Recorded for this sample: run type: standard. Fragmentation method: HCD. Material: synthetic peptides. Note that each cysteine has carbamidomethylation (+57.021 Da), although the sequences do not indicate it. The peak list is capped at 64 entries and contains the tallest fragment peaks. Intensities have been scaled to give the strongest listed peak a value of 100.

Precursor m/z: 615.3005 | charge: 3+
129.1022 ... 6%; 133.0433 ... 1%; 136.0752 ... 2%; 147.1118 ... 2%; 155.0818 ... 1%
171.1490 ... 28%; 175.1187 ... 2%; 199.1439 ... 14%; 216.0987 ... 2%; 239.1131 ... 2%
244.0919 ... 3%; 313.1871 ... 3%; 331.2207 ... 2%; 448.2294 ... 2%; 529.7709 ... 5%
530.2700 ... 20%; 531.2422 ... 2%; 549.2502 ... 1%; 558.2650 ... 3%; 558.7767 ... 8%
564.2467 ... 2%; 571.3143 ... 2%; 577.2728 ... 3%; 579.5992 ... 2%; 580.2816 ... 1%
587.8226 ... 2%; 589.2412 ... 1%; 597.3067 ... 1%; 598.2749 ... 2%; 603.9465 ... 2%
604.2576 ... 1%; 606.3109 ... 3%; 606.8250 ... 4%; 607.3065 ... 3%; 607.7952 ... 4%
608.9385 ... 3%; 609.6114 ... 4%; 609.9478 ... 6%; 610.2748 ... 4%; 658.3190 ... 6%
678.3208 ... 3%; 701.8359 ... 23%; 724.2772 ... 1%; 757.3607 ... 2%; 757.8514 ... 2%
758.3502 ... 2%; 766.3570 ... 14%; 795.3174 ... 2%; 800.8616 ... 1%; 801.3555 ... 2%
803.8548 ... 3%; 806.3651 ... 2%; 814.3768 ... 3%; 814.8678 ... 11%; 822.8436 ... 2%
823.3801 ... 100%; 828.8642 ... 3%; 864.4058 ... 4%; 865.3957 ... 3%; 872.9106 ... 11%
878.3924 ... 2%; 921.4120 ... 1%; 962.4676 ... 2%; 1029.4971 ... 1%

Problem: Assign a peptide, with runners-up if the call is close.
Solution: {"VVNESTVCLMNHERR": "99%"}

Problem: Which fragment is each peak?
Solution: imm. C(cam) (133.0433), a2 (171.1490), y1 (175.1187), b2 (199.1439), NE-28 internal (216.0987), NE internal (244.0919), b3 (313.1871), y2 (331.2207), y8-18(2+) (549.2502), y8(2+) (558.2650), y9(2+) (607.7952), y10(2+) (658.3190), y11(2+) (701.8359), y12-18(2+) (757.3607), y12-17(2+) (757.8514), y12-17(2+) isotope (758.3502), y12(2+) (766.3570), y13-18(2+) (814.3768), y13-17(2+) (814.8678), y13(2+) (823.3801), y14-17(2+) (864.4058), y14(2+) (872.9106)